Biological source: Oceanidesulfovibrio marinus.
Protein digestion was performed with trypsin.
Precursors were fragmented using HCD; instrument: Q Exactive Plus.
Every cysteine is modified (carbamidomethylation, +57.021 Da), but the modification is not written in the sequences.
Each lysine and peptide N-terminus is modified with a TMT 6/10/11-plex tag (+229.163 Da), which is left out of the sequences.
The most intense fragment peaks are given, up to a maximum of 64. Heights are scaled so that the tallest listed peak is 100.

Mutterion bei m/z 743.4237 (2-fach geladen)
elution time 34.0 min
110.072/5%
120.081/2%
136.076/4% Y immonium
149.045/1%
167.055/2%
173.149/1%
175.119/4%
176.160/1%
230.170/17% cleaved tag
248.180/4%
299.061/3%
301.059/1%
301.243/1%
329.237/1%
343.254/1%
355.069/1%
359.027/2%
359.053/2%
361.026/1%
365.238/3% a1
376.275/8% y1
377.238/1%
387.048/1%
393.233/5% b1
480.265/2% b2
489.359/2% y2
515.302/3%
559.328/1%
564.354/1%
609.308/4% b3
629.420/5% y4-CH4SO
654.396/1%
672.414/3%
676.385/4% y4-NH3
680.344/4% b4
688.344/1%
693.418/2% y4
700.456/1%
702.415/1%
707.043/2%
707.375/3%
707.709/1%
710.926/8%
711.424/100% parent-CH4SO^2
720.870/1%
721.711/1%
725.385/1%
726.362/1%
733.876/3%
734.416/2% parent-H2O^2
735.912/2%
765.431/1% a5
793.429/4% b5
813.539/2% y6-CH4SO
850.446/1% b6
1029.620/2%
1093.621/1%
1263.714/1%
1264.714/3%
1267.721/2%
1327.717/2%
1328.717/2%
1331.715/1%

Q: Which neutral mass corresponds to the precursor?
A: (m/z − 1.00728) × 2 = 1484.833 Da.

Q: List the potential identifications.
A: YSEAIGM[Oxidation]LK [confident]

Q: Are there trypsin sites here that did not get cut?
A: Zero missed sites.